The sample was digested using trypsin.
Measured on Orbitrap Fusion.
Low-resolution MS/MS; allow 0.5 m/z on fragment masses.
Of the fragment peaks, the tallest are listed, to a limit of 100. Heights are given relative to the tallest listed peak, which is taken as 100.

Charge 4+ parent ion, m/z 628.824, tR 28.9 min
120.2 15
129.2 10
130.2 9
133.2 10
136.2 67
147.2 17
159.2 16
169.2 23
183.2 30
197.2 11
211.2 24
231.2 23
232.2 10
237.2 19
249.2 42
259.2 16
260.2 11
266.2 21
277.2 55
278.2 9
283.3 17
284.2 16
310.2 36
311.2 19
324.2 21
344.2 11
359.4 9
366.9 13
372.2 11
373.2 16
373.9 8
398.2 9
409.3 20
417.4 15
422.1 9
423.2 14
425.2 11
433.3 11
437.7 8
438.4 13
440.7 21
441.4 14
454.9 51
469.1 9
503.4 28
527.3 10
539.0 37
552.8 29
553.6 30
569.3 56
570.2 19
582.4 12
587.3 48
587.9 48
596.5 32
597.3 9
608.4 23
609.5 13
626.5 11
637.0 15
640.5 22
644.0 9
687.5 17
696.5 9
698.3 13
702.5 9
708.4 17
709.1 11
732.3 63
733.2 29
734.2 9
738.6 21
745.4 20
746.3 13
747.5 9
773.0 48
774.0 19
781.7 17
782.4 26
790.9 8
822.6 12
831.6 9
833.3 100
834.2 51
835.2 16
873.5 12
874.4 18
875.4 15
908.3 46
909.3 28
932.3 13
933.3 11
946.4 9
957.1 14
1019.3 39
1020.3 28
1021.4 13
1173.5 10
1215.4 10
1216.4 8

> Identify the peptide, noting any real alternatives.
EFIPLLFHHYPVSVTYC(cam)VYK
Confidence: 99%
Also possible: none

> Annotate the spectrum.
y6 at 833.3, imm(Y) at 136.2, y5 at 732.3, y4 at 569.3, b2 at 277.2, y6 M+1 at 834.2, a2 at 249.2, y8 at 1019.3, y2 at 310.2, y5 M+1 at 733.2, y8 M+1 at 1020.3, y10^2 at 608.4, y3 at 409.3, y4 M+1 at 570.2, y1 at 147.2, b2-H2O at 259.2, imm(F) at 120.2, y15^2 at 957.1, y7 at 932.3, b3-H2O at 372.2, y10 at 1215.4, b13^2 at 790.9, y10 M+1 at 1216.4